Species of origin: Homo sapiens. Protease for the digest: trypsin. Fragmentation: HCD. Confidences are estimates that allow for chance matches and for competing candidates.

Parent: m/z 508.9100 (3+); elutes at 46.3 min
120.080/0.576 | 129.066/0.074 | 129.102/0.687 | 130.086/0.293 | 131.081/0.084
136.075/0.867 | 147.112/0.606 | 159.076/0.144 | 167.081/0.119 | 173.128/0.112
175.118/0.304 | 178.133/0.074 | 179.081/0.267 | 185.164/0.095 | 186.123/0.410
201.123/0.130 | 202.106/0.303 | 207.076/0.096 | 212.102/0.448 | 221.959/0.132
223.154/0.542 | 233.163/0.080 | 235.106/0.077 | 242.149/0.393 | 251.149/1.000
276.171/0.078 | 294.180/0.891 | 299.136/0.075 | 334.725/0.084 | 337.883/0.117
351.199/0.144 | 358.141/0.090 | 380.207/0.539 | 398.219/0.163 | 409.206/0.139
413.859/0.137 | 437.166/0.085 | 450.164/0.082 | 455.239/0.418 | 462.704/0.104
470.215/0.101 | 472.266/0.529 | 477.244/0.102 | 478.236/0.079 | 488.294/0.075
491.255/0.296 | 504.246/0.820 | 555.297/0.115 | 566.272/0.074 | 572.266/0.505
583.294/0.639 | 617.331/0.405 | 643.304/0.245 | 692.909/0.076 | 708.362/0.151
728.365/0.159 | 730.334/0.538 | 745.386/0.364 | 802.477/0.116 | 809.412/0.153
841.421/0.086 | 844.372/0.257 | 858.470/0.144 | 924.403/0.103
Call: HLFGQPNSAYDFK as its M+1 isotope
Confidence: high
Formula: C71H98N18O20
Share of listed intensity explained: 60%
Protein match: Structural maintenance of chromosomes protein 2 (SMC2, O95347)
Protein positions: 946-958
Protein's organism: Homo sapiens
Order taken from the database: H1-L2
Fragment ions:
120.080/0.576 (immonium F) | 129.066/0.074 (unknown) | 129.102/0.687 (y1-H2O) | 130.086/0.293 (y1-NH3) | 131.081/0.084 (SA-CO internal)
136.075/0.867 (immonium Y) | 147.112/0.606 (y1) | 159.076/0.144 (SA internal) | 167.081/0.119 (unknown) | 173.128/0.112 (unknown)
175.118/0.304 (unknown) | 178.133/0.074 (unknown) | 179.081/0.267 (unknown) | 185.164/0.095 (unknown) | 186.123/0.410 (unknown)
201.123/0.130 (unknown) | 202.106/0.303 (unknown) | 207.076/0.096 (unknown) | 212.102/0.448 (PN internal) | 221.959/0.132 (unknown)
223.154/0.542 (a2) | 233.163/0.080 (unknown) | 235.106/0.077 (AY internal) | 242.149/0.393 (unknown) | 251.149/1.000 (b2)
276.171/0.078 (y2-H2O) | 294.180/0.891 (y2) | 299.136/0.075 (PNS internal) | 334.725/0.084 (unknown) | 337.883/0.117 (unknown)
351.199/0.144 (unknown) | 358.141/0.090 (unknown) | 380.207/0.539 (b3-H2O) | 398.219/0.163 (b3) | 409.206/0.139 (y3)
413.859/0.137 (unknown) | 437.166/0.085 (SAYD internal) | 450.164/0.082 (unknown) | 455.239/0.418 (b4) | 462.704/0.104 (y8-NH3++)
470.215/0.101 (unknown) | 472.266/0.529 (unknown) | 477.244/0.102 (unknown) | 478.236/0.079 (unknown) | 488.294/0.075 (unknown)
491.255/0.296 (unknown) | 504.246/0.820 (unknown) | 555.297/0.115 (a5) | 566.272/0.074 (b5-NH3) | 572.266/0.505 (y4)
583.294/0.639 (b5) | 617.331/0.405 (unknown) | 643.304/0.245 (y5) | 692.909/0.076 (unknown) | 708.362/0.151 (unknown)
728.365/0.159 (unknown) | 730.334/0.538 (y6) | 745.386/0.364 (unknown) | 802.477/0.116 (unknown) | 809.412/0.153 (unknown)
841.421/0.086 (unknown) | 844.372/0.257 (y7) | 858.470/0.144 (unknown) | 924.403/0.103 (y8-NH3)